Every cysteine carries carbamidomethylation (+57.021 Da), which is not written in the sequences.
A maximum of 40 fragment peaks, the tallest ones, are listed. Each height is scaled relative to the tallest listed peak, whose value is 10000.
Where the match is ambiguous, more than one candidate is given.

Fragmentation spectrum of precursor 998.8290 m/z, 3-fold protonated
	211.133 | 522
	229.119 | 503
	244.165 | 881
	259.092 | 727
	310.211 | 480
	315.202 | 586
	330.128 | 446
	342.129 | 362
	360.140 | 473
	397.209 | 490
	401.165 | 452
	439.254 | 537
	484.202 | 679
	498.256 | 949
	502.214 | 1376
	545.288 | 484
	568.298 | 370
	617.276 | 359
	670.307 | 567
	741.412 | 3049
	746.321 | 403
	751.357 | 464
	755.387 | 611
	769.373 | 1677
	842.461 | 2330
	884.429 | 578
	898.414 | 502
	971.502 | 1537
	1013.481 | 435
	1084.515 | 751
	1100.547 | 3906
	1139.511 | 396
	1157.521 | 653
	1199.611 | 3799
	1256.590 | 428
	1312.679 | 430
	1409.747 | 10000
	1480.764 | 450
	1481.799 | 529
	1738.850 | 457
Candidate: AAEETPAVETSAVEEAPIVEETPVTEAPK
Certainty: very strong
Modifications: none
Theoretical neutral mass: 2993.4605 Da
Explained intensity: 90%
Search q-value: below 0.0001
Species: Sordaria macrospora
Precursor neutral mass: 2993.465 Da
Labelled peaks:
* 244.165 = y2
* 315.202 = y3
* 545.288 = y5
* 741.412 = y7
* 842.461 = y8
* 971.502 = y9
* 1100.547 = y10
* 1199.611 = y11
* 1312.679 = y12
* 1409.747 = y13
* 1738.850 = y16
* 401.165 = b4
* 502.214 = b5
* 670.307 = b7
* 769.373 = b8
* 898.414 = b9
* 1157.521 = b12
* 1256.590 = b13
* 484.202 = b5-H2O
* 751.357 = b8-H2O
* 1139.511 = b12-H2O
* 229.119 = internal VE
* 259.092 = internal EE
* 310.211 = internal PIV
* 330.128 = internal AEE
* 342.129 = internal EET-H2O
* 360.140 = internal EET
* 397.209 = internal PAVE
* 439.254 = internal PIVE
* 498.256 = internal PAVET
* 568.298 = internal PIVEE

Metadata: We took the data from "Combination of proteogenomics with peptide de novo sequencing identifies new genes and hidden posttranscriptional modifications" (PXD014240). Sample organism: Sordaria macrospora. Conditions of this sample: strain: R19027 (wild type); genotype: wild type; genome: PRJNA391581; material: mycelium; time: 7 days; medium: BMM liquid medium; method: trypsin digestion, pH 8. Digestion enzyme: trypsin.